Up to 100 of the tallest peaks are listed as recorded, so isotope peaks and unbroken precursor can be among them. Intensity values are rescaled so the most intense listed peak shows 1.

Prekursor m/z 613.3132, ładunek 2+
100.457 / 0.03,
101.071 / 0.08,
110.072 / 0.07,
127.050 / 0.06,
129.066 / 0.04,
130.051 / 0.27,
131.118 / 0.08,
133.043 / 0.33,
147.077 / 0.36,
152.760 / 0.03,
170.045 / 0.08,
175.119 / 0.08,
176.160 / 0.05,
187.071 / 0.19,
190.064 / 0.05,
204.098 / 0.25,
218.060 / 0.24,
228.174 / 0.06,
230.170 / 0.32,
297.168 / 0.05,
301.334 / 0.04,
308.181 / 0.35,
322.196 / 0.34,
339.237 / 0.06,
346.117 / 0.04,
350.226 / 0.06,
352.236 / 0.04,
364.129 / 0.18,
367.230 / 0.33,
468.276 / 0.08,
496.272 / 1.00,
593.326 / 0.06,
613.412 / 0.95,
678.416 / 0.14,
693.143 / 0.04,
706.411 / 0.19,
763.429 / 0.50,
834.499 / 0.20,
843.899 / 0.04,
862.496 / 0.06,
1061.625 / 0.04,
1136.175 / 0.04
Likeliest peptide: (tmt)-HEPIGVC(cam)GQ (0.99)
Modifications: a TMT 6/10/11-plex tag on the N-terminus and carbamidomethylation on C7
Error: -0.4 ppm
Bonds covered: 8 of 8
Specificity: one end was not made by the enzyme
Matched peaks:
immonium Q	101.07
immonium H	110.07
y1-H2O	129.07
immonium C(cam)	133.04
y1	147.08
y2-NH3	187.07
C(cam)G-CO internal	190.06
y2	204.10
C(cam)G internal	218.06
tag ion	230.17
a1	339.24
y3-H2O	346.12
y3	364.13
b1	367.23
a2	468.28
b2	496.27
b3	593.33
a4	678.42
b4	706.41
b5	763.43
b6	862.50

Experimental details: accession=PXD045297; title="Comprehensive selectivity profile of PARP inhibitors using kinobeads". This sample is of Homo sapiens origin. The sample: material: lysate mix of HEK293, K-562, HepG2 cells and placenta; method: kinobeads pull-down, TMT labelled. Enzyme used for proteolysis: trypsin.